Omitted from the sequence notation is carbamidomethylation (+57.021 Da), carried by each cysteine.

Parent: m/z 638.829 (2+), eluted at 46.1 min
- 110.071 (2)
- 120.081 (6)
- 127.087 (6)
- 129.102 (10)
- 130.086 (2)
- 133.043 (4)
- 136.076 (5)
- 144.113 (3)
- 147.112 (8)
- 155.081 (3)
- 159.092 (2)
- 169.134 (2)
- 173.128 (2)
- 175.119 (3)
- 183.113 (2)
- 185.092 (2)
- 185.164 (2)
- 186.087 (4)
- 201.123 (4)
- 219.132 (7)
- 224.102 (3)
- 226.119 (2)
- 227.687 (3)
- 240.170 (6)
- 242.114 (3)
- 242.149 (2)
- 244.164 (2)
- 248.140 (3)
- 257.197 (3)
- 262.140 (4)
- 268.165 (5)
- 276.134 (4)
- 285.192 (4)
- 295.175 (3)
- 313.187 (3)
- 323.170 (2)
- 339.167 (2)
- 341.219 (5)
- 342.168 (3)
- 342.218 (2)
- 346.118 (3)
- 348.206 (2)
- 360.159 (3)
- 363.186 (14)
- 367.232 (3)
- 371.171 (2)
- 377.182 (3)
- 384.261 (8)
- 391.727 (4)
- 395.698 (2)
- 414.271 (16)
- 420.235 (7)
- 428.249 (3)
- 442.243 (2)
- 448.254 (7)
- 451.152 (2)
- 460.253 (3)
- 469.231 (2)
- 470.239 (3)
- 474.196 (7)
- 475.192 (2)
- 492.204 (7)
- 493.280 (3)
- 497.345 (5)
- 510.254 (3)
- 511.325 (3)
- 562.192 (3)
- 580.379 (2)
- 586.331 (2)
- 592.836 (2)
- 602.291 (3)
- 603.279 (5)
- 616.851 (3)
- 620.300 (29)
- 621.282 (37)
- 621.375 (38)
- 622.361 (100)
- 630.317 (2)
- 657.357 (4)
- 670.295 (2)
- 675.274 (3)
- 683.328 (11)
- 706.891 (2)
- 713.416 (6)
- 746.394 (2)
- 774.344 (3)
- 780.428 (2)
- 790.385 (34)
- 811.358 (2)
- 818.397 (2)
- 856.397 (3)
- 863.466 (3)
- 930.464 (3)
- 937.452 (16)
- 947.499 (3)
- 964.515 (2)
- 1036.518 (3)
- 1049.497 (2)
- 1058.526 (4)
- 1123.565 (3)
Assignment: K[+43.0058]IVITDCGQLS
ID confidence: very low, 35%
Alternative assignments: anything else (medium, 65%)
Measured neutral mass: 1275.643 Da
Peak assignments: imm(C(cam)) 133.043, a1 144.113, y2-H2O 201.123, y2 219.132, a2 257.197, b2-NH3 268.165, b2 285.192, b6-H2O++ 348.206, b3-NH3 367.232, b3 384.261, b4 497.345, b5-H2O 580.379, precursor-NH3++ 630.317, b6 713.416, b8 930.464, b9 1058.526

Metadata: Species sampled: Homo sapiens. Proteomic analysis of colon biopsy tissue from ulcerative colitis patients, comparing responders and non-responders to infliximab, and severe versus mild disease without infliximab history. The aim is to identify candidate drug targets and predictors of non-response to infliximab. Biopsy ground in liquid nitrogen, TCA/acetone precipitation, urea solubilisation, reduction/alkylation, trypsin digestion; EASY-nLC 1200 nanoflow LC, Orbitrap Exploris 480, label-free. The protease used was trypsin. Fragment spectra were generated by HCD and measured on Orbitrap Exploris 480.